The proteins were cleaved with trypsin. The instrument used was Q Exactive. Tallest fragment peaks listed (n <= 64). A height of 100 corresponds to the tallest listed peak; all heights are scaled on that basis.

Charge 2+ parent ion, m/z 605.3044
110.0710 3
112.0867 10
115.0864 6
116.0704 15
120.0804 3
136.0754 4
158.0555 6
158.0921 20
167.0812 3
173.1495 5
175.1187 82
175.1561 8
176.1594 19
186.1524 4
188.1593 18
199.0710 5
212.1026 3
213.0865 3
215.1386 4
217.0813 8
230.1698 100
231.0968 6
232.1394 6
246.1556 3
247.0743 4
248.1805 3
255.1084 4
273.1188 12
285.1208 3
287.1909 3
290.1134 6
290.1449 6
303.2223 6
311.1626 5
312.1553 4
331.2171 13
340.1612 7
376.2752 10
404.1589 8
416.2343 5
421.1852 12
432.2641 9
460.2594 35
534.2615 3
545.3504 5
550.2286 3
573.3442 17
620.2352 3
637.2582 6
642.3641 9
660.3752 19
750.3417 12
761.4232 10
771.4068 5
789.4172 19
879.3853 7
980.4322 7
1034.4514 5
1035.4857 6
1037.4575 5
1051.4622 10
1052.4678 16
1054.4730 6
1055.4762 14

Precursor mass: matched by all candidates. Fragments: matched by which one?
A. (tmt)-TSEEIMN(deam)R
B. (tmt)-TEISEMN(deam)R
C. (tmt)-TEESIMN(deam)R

Selected: B, (tmt)-TEISEMN(deam)R. Matching the b and y ions to the spectrum gives 8 for A, 13 for B and 10 for C.

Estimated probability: 0.99
Marked peaks:
ion	m/z
y1	175.1187
y2	290.1449
y3	421.1852
y4	550.2286
y5	637.2582
y6	750.3417
y7	879.3853
b1	331.2171
b2	460.2594
b3	573.3442
b4	660.3752
b5	789.4172
b7	1035.4857
y1-NH3	158.0921
y2-NH3	273.1188
y3-NH3	404.1589
y5-NH3	620.2352
b4-H2O	642.3641
b5-H2O	771.4068
a1	303.2223
a2	432.2641
a3	545.3504
a5	761.4232
internal SE-H2O	199.0710
internal SE	217.0813
internal MN(deam)	247.0743
imm R-NH3	112.0867
tag ion	230.1698